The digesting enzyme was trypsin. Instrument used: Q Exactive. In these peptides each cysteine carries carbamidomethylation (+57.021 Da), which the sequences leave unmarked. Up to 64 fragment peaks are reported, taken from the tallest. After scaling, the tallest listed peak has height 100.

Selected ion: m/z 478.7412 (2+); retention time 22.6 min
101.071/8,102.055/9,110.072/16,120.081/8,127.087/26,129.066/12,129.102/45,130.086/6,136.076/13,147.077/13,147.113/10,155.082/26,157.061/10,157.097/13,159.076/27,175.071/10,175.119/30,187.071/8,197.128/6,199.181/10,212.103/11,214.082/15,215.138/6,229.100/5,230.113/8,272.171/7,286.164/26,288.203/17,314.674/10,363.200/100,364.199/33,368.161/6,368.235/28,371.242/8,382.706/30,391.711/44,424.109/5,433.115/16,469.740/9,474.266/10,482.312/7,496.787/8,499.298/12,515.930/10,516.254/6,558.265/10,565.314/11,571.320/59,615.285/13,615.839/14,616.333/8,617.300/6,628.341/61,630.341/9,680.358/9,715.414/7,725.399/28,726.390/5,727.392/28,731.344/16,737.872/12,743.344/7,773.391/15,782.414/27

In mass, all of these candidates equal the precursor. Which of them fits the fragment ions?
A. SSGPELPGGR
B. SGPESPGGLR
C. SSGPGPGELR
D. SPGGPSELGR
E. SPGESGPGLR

Choose C, SSGPGPGELR. Matched b and y ions by option: 9 for A, 3 for B, 12 for C, 2 for D and 3 for E.

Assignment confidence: 99%
Matched peaks: y7++ at 363.200, y6 at 628.341, y5 at 571.320, y8++ at 391.711, y8-H2O++ at 382.706, y1 at 175.119, y7 at 725.399, y8 at 782.414, internal GE-CO at 159.076, internal GP-CO at 127.087, internal GP at 155.082, y5++ at 286.164, y2 at 288.203, b3-H2O at 214.082, a2 at 147.077, internal GPG at 212.103, y4 at 474.266, y6++ at 314.674, b2-H2O at 157.061, b2 at 175.071, imm. E at 102.055, prec-H2O++ at 469.740, internal GE at 187.071
Likely co-fragmented peptide: GRGTADGAGVADETHQEPRPPLR (5+, m/z 478.24): y4 at 482.312, b6 at 558.265, b7 at 615.285, b9 at 743.344